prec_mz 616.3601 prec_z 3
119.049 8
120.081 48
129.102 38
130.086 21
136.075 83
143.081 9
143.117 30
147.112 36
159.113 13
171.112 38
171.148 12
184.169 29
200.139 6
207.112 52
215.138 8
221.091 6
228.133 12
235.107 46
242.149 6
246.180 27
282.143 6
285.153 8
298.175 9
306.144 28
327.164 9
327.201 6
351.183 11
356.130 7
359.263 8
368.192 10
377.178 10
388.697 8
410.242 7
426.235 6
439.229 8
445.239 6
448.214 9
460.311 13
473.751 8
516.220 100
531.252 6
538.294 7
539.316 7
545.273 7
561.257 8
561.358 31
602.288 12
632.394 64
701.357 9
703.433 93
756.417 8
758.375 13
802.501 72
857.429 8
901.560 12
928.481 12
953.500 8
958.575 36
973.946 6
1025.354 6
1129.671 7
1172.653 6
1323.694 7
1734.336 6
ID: YAAAAATVGLGVVAATTIVK
Posterior probability: 99%
Elemental formula: C84H143N21O25
Calculated mass: 1846.0564 Da
Error: +1.1 ppm
Intensity explained: 67%
Protein: Conditioned medium factor receptor 1 (cmfB, Q9U641)
Position in protein: 37-56
Protein's organism: Dictyostelium discoideum
Measured neutral mass: 1846.058 Da
Annotated peaks:
- 129.102: y1-H2O
- 130.086: y1-NH3
- 136.075: imm Y
- 143.081: int AA
- 143.117: int GL-CO
- 147.112: y1
- 171.112: int GL
- 207.112: a2
- 215.138: int TI
- 228.133: int GLG
- 235.107: b2
- 242.149: int VAA
- 246.180: y2
- 285.153: int AAAA
- 306.144: b3
- 327.201: int VGLG
- 359.263: y3
- 377.178: b4
- 448.214: b5
- 460.311: y4
- 561.358: y5
- 602.288: b7-H2O
- 632.394: y6
- 701.357: b8-H2O
- 703.433: y7
- 758.375: b9-H2O
- 802.501: y8
- 901.560: y9
- 928.481: b11-H2O
- 958.575: y10

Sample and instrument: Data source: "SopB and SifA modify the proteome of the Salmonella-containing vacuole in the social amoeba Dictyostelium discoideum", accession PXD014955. Species in the dataset: Dictyostelium discoideum and Salmonella enterica subsp. enterica serovar Typhimurium str. 14028S. Recorded for this sample: fraction: gel slice 7. Proteins were cut into peptides with trypsin. Instrument used: Q Exactive. Fragmentation used: HCD.